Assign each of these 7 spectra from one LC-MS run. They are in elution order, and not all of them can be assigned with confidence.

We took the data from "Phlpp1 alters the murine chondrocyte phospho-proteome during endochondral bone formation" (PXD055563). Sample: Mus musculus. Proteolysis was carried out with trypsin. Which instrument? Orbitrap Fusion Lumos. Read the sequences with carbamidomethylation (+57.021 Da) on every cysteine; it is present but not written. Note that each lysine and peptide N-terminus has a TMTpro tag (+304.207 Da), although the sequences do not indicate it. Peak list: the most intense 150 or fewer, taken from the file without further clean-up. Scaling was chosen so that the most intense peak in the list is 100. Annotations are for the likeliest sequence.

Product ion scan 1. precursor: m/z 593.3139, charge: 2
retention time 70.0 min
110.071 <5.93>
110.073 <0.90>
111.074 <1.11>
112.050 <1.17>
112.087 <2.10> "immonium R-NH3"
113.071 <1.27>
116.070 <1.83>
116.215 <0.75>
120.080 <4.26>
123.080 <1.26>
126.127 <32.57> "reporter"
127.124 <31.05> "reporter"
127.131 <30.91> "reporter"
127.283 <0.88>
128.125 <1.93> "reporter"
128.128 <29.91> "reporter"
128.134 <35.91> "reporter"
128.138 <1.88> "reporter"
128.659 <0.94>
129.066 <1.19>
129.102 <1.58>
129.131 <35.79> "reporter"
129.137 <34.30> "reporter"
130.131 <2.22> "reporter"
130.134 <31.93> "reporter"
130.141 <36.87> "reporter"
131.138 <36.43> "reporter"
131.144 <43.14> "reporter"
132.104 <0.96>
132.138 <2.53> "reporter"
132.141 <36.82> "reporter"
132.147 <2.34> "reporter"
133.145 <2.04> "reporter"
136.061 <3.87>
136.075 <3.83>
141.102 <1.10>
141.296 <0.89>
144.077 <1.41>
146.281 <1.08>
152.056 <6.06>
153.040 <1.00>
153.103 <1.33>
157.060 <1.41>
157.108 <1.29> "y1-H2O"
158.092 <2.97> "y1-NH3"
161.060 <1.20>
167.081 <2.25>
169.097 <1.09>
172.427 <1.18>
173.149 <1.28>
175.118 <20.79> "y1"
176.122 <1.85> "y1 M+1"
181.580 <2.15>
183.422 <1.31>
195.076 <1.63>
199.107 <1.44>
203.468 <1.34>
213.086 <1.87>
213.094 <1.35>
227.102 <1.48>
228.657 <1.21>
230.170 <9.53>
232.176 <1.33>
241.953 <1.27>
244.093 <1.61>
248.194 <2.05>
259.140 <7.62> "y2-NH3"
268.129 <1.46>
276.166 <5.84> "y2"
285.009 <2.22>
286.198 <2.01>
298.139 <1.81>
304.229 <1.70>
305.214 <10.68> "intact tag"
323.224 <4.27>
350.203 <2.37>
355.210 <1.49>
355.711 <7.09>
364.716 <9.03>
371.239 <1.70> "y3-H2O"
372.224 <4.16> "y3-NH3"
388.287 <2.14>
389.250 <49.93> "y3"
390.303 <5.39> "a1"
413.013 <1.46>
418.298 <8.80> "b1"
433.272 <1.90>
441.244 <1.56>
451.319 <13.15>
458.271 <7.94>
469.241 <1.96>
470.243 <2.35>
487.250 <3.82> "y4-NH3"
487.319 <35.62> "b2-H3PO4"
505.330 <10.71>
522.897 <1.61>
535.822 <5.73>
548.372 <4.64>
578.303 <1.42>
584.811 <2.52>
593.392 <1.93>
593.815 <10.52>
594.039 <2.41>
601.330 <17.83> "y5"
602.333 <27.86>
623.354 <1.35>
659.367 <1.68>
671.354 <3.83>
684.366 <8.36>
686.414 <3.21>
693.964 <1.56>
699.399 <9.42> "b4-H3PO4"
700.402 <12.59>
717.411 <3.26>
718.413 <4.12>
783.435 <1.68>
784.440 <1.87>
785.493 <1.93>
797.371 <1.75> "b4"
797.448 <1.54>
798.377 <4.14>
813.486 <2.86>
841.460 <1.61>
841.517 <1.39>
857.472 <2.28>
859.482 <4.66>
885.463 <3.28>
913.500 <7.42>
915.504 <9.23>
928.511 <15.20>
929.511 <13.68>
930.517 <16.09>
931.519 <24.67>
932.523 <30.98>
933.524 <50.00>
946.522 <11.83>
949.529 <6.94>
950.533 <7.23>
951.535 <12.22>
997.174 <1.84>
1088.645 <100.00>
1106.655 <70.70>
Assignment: LS[Phospho]PDLTR
Confidence: 99%
Molecular formula: C42[13C]7H86N11[15N]2O18P
Monoisotopic mass: 1184.6127 Da
Matched intensity: 48%
Protein: Rho guanine nucleotide exchange factor 10-like protein (Arhgef10l, A2AWP8)
Location: 202-208
Precursor neutral mass: 1184.613 Da

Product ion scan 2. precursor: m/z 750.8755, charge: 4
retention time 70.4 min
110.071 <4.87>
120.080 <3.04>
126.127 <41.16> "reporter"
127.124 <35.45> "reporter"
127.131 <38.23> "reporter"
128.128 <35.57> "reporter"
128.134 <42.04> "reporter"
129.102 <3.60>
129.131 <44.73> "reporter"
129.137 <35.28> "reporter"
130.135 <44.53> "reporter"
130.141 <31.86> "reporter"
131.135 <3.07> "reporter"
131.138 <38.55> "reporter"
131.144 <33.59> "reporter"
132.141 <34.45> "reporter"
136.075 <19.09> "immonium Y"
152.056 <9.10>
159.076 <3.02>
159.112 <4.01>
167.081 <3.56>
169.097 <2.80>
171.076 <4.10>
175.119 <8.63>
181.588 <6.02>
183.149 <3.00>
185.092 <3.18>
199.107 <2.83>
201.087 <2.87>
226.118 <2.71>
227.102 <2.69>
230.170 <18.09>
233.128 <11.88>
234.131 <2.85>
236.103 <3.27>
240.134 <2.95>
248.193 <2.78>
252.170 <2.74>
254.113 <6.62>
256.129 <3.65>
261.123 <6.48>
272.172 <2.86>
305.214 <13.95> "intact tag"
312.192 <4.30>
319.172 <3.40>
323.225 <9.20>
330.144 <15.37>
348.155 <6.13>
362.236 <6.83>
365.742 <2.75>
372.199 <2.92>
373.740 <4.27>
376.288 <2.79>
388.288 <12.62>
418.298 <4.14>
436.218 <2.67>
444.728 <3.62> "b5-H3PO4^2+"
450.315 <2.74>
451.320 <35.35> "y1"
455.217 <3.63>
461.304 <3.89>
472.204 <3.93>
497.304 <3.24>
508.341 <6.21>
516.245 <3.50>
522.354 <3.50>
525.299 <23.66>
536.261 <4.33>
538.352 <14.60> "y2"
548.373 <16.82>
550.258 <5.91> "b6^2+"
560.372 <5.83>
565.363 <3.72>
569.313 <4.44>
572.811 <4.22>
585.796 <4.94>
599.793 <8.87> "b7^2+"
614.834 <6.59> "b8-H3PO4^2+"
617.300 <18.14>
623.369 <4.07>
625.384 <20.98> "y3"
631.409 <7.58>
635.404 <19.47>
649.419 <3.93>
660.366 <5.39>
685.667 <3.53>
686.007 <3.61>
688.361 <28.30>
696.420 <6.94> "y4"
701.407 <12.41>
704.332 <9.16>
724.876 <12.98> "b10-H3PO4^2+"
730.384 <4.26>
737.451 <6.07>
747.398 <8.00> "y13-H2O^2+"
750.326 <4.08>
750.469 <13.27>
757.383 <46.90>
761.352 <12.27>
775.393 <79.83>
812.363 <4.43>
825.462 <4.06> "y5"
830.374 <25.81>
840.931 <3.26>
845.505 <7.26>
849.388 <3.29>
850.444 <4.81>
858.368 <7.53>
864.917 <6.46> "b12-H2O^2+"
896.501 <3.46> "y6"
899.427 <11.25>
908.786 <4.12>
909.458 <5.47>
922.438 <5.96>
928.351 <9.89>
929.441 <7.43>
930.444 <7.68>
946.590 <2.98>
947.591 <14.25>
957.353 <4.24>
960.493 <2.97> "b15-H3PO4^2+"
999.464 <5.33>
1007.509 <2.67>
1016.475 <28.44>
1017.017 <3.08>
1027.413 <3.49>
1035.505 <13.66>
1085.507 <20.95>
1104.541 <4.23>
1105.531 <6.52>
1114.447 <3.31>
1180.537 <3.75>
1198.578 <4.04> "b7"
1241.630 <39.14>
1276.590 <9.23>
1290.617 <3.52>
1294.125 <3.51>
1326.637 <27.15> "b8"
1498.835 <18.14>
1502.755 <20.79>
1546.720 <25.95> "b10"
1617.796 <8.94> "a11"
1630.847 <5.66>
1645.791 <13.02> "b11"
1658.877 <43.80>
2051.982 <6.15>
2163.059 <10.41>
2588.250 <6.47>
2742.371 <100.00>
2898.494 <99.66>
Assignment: RQDS[Phospho]DLVQYGVTSPSSAEASSK
Confidence: 99%
Molecular formula: C111[13C]14H205N30[15N]4O48P
Monoisotopic mass: 2999.4734 Da
Matched intensity: 38%
Precursor neutral mass: 2999.473 Da

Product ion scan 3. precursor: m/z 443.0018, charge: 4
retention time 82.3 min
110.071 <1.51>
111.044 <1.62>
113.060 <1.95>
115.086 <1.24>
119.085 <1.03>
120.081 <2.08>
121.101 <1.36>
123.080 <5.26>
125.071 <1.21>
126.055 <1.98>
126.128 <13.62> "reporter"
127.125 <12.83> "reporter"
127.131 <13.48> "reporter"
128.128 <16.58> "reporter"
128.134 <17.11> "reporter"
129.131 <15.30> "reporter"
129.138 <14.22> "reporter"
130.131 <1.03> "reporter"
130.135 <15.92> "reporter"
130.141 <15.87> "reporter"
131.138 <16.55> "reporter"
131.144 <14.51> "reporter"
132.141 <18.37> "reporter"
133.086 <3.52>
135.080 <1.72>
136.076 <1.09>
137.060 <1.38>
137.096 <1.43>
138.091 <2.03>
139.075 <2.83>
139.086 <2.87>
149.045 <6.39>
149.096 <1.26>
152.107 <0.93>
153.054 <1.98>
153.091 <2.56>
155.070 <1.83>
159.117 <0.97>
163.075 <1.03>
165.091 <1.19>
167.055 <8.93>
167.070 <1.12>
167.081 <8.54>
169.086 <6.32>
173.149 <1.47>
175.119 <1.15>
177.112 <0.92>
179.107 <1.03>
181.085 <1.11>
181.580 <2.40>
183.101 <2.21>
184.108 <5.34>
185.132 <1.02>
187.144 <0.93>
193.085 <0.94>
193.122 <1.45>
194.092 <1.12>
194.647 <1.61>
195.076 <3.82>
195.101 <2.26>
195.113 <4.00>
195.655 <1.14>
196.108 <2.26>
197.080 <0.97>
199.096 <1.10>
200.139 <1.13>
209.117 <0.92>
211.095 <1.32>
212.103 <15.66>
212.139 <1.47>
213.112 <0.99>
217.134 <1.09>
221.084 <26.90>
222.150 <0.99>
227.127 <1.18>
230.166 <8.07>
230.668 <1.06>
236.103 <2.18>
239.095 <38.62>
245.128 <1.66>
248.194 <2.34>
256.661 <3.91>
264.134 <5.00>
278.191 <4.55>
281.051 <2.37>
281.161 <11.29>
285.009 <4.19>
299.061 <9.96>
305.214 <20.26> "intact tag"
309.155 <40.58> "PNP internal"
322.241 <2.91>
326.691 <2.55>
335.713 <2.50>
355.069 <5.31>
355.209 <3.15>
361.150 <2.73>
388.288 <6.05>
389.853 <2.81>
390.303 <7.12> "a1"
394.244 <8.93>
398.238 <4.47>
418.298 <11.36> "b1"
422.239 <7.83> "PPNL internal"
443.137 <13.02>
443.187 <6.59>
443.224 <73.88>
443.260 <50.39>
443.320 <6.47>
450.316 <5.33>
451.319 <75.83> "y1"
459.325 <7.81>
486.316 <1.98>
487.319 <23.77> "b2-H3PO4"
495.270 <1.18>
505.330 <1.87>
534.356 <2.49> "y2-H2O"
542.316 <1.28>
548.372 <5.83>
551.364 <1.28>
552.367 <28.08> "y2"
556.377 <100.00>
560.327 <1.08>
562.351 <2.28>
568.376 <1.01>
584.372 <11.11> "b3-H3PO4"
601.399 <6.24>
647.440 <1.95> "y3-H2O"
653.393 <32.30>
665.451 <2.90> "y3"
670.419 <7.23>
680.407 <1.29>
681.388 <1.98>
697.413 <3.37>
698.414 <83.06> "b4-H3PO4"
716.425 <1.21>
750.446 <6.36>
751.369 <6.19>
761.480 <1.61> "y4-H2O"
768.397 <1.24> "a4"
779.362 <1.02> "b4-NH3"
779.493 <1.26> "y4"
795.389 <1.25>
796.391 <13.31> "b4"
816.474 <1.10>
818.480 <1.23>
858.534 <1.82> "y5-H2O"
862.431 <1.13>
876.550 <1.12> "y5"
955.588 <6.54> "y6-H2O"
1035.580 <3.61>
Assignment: LS[Phospho]PNPPNLTK
Confidence: 99%
Molecular formula: C64[13C]14H132N15[15N]4O24P
Monoisotopic mass: 1767.9781 Da
Matched intensity: 44%
Protein: SWI/SNF-related matrix-associated actin-dependent regulator of chromatin subfamily A member 4 (Smarca4, Q3TKT4)
Location: 1418-1427
Precursor neutral mass: 1767.978 Da

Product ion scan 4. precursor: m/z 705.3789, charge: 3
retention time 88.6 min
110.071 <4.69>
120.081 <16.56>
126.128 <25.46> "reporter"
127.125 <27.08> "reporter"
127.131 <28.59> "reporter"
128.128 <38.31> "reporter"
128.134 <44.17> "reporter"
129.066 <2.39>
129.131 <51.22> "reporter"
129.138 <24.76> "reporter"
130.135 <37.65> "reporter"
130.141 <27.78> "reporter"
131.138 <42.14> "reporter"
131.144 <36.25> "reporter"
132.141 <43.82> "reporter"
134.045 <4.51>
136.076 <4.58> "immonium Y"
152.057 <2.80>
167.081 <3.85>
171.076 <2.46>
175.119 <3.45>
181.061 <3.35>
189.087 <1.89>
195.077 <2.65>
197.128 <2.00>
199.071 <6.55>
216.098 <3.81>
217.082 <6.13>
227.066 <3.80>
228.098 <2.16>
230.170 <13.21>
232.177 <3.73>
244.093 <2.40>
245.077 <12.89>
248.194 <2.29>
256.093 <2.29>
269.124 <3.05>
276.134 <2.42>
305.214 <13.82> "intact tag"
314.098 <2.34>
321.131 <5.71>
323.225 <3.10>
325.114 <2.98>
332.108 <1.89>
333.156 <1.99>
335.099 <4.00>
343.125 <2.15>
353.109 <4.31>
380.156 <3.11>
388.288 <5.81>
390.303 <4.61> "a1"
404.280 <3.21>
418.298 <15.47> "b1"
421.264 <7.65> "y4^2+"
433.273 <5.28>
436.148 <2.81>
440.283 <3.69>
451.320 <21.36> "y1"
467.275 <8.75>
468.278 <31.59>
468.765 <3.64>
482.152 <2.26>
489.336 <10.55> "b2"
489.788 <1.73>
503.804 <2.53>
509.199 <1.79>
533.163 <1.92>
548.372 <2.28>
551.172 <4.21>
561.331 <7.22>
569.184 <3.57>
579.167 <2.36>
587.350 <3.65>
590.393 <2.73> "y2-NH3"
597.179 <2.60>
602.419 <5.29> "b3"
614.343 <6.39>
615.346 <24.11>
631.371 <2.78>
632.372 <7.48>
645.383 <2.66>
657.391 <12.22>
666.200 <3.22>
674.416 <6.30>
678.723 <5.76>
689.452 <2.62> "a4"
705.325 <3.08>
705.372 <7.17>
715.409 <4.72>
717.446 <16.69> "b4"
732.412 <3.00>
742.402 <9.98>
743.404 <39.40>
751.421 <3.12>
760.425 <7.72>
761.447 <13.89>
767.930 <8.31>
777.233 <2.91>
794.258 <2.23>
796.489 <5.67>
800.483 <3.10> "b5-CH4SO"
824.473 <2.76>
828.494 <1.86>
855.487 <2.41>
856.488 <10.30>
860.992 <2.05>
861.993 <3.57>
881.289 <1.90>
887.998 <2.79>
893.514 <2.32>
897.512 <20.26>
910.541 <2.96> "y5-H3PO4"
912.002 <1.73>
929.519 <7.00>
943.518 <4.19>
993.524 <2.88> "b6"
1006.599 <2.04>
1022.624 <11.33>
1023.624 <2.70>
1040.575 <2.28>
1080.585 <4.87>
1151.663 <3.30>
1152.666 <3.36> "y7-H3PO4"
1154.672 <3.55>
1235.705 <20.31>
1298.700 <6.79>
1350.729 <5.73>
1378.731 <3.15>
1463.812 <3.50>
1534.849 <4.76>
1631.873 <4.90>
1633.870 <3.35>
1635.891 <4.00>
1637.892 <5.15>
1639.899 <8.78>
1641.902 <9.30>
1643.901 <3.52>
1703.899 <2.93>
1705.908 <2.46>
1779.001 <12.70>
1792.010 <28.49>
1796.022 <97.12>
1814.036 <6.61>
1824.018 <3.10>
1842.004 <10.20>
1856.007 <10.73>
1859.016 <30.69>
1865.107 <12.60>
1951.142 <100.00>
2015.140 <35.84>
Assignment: LALDM[Oxidation]EIS[Phospho]AYRK
Confidence: 90%
Molecular formula: C78[13C]14H155N18[15N]4O29PS
Monoisotopic mass: 2113.1140 Da
Matched intensity: 36%
Precursor neutral mass: 2113.115 Da

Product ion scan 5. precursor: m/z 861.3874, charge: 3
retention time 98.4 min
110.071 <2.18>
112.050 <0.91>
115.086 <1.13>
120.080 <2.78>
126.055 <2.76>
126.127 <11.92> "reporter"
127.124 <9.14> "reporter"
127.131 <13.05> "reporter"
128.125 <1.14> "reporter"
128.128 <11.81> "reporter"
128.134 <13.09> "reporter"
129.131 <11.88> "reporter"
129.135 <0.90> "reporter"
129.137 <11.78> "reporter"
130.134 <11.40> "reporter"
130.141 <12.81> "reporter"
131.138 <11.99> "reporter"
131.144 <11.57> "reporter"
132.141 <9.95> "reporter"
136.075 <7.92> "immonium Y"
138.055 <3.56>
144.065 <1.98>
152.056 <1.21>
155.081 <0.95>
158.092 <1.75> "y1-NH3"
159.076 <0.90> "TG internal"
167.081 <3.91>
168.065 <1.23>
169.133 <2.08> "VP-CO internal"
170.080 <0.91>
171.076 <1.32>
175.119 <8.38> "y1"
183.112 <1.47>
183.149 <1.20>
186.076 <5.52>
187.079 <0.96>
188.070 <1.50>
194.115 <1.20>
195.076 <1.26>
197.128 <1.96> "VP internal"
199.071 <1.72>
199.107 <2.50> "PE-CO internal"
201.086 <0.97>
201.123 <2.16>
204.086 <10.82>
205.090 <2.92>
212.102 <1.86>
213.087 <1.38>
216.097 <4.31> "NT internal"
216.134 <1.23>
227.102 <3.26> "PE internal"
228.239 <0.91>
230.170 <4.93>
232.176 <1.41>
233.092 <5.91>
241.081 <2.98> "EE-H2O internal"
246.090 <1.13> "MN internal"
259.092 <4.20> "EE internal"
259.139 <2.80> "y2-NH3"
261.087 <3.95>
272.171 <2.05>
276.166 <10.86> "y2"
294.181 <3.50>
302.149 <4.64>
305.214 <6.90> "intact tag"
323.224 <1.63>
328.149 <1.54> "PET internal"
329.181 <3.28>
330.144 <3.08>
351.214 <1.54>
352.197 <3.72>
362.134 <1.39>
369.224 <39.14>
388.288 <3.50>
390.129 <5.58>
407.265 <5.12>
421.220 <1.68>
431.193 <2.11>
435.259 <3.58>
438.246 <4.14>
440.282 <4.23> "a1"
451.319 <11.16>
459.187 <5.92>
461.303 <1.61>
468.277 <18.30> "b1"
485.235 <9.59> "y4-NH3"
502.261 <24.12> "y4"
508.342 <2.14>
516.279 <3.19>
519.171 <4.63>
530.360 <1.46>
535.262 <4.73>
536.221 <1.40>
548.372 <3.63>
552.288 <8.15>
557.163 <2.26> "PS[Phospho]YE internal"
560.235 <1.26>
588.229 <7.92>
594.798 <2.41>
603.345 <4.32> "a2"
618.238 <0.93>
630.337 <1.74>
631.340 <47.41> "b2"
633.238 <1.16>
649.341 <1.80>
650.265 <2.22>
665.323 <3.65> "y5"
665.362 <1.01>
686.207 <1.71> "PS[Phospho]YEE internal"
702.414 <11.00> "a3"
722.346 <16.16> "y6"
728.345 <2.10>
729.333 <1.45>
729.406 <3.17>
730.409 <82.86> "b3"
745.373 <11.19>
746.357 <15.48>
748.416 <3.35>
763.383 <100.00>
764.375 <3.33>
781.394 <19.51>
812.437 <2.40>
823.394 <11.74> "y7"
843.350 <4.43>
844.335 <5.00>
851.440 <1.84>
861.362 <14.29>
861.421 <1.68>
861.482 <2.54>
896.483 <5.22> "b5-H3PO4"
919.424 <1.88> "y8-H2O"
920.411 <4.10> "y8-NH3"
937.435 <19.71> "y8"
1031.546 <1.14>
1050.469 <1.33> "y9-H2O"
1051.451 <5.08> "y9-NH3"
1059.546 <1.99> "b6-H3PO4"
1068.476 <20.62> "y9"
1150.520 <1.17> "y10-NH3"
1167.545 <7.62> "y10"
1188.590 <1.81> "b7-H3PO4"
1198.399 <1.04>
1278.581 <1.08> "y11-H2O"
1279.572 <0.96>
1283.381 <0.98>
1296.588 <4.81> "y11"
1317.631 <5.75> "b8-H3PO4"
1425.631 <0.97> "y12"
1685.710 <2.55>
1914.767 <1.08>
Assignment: YYVPS[Phospho]YEEVMNTGYPETR
Confidence: 99%
Molecular formula: C107[13C]7H166N23[15N]2O39PS
Monoisotopic mass: 2581.1409 Da
Matched intensity: 55%
Protein: Transmembrane protein 51 (Tmem51, Q99LG1)
Location: 125-142
Precursor neutral mass: 2581.140 Da

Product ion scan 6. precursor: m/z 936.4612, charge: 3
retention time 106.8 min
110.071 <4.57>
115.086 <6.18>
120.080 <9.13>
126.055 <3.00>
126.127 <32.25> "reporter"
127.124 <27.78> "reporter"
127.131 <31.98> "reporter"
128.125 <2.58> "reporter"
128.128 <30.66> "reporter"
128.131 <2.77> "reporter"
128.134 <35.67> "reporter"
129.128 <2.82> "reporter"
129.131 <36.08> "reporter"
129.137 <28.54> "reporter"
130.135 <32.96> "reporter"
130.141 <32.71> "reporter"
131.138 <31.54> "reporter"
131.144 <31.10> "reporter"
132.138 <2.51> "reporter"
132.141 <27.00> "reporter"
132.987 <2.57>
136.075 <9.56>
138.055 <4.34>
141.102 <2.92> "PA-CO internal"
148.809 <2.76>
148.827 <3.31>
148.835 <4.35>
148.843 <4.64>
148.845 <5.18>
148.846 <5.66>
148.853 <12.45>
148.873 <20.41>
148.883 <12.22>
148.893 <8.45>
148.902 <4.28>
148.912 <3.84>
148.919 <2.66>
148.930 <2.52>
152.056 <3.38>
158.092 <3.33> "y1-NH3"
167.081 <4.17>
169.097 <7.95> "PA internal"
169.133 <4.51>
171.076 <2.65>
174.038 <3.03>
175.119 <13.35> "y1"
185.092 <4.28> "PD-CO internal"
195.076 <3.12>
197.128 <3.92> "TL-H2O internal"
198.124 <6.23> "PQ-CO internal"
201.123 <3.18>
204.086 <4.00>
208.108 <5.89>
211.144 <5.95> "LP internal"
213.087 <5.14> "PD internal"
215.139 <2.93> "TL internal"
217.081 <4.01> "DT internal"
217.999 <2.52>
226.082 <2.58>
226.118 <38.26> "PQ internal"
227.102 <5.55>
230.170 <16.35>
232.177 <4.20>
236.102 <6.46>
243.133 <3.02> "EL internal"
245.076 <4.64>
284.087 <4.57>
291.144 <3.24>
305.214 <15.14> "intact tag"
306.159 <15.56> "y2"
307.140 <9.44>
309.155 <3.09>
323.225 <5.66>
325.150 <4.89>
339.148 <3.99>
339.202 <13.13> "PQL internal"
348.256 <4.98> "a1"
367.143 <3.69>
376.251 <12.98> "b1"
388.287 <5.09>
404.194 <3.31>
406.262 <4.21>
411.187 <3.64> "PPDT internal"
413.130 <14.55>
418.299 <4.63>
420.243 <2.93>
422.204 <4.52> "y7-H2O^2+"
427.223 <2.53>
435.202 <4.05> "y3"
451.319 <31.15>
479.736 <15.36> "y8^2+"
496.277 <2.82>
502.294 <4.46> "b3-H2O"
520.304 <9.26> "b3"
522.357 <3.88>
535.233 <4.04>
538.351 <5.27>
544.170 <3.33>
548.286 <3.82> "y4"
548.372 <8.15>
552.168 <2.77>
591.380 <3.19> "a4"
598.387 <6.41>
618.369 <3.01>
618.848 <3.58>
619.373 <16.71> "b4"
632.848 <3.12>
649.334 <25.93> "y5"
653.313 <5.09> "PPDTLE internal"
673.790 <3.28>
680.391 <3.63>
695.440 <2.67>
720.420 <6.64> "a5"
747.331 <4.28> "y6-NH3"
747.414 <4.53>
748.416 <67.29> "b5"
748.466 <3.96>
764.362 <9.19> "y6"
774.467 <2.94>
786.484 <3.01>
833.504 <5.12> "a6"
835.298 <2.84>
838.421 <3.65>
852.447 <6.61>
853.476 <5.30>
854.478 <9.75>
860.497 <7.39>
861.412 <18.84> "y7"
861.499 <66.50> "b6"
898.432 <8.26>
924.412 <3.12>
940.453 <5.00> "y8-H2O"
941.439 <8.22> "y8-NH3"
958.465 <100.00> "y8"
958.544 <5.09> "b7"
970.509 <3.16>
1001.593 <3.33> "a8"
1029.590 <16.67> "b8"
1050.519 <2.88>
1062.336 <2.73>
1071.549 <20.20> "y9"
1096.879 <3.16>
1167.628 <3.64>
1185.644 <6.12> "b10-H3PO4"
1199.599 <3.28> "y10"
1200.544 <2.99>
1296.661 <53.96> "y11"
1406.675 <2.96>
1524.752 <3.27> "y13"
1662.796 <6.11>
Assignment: AGSVELPASS[Phospho]PMPQLPPDTLEMR
Confidence: 80%
Next best: AGSVELPAS[Phospho]SPMPQLPPDTLEMR - 15%
The peaks do not settle the modification site.
Protein: Ribonuclease P protein subunit p25-like protein (Rpp25l, Q99JH1)
Location: 7-29
Precursor neutral mass: 2806.362 Da

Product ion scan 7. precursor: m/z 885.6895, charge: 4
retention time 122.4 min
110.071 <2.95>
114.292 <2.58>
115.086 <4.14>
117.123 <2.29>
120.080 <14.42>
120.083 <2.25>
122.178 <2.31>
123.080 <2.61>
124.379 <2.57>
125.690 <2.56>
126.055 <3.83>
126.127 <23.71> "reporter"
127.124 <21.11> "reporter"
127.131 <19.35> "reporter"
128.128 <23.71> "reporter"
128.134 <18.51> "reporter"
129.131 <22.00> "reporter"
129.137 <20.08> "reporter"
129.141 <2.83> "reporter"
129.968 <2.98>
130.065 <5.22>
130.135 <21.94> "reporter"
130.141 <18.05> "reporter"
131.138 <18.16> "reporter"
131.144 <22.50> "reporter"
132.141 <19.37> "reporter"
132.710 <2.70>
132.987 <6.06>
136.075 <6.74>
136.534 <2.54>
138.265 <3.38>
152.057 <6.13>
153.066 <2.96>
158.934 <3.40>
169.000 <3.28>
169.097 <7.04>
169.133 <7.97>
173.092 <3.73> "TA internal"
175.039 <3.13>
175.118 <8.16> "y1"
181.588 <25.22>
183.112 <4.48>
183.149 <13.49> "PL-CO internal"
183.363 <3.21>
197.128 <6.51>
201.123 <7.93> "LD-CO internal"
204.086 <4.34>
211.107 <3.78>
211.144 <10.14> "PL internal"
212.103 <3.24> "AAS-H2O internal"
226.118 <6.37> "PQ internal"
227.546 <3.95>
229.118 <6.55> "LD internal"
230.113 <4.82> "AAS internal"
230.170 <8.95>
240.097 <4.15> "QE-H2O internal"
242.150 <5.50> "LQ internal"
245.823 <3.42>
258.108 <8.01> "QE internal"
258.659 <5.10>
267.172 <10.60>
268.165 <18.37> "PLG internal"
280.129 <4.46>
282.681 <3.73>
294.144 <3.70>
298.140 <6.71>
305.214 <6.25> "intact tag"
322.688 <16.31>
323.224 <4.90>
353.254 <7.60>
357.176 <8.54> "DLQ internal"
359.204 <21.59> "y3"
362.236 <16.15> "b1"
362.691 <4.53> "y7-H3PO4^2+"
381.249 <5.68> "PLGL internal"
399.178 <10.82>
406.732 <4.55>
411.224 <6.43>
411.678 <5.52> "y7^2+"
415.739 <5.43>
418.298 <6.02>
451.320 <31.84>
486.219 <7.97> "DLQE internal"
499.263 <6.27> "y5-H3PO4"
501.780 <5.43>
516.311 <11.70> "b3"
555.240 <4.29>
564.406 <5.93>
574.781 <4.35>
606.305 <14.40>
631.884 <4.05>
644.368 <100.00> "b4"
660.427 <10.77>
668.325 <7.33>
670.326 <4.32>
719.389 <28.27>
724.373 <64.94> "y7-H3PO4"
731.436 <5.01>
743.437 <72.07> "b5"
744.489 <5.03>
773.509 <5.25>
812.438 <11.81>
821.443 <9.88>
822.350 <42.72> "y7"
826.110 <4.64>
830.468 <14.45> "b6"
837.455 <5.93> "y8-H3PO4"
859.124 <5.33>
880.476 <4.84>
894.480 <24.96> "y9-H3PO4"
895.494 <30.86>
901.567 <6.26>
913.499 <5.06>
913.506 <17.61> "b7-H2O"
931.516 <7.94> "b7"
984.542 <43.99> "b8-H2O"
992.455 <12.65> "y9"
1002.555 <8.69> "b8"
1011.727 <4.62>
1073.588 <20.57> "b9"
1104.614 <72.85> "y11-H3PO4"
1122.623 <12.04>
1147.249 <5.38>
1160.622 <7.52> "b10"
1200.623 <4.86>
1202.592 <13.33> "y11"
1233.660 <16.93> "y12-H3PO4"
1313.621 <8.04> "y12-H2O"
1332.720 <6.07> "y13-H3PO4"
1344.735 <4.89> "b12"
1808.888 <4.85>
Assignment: GPGQVSTAASALS[Phospho]LDLQEVEPLGLPQAS[Phospho]PSR
Confidence: 95%
Molecular formula: C140[13C]7H246N38[15N]2O56P2
Monoisotopic mass: 3538.7282 Da
Matched intensity: 66%
Protein: Enhancer of mRNA-decapping protein 4 (Edc4, Q3UJB9)
Location: 700-730
Precursor neutral mass: 3538.729 Da